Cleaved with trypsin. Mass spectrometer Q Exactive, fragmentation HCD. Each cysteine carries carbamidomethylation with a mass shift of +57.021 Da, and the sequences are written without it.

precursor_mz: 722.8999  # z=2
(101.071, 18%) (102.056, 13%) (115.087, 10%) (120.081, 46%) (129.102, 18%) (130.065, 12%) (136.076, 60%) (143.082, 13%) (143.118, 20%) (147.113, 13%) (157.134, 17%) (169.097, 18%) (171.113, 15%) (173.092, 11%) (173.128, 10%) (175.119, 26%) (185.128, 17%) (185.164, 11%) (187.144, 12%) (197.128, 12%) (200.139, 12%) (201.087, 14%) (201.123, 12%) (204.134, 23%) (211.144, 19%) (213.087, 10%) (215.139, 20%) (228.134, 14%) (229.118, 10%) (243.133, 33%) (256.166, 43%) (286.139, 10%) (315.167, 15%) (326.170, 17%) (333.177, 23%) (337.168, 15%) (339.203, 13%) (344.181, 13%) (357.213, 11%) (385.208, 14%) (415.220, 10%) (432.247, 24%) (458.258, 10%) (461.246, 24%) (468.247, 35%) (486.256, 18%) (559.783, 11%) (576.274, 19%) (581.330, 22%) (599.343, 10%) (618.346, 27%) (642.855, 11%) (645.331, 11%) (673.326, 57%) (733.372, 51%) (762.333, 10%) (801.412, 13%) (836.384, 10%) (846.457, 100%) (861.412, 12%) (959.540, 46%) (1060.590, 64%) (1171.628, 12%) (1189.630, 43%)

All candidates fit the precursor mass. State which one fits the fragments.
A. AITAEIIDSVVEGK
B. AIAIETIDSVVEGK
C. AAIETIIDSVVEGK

Best fit: C

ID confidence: 99%
Peak labels: 102.056 (immonium E), 115.087 (a2), 129.102 (y1-H2O), 143.082 (b2), 147.113 (y1), 157.134 (int. AI-CO), 185.128 (int. AI), 187.144 (int. TI-CO), 197.128 (int. TI-H2O), 201.123 (int. ID-CO), 204.134 (y2), 215.139 (int. TI), 229.118 (int. ID), 243.133 (int. IE), 256.166 (b3), 286.139 (int. VEG), 315.167 (y3-H2O), 326.170 (int. IET-H2O), 333.177 (y3), 344.181 (int. IET), 357.213 (a4), 385.208 (b4), 415.220 (y4-NH3), 432.247 (y4), 458.258 (a5), 468.247 (b5-H2O), 486.256 (b5), 581.330 (b6-H2O), 599.343 (b6), 618.346 (y6), 642.855 (y12-H2O^2+), 733.372 (y7), 846.457 (y8), 959.540 (y9), 1060.590 (y10), 1171.628 (y11-H2O), 1189.630 (y11)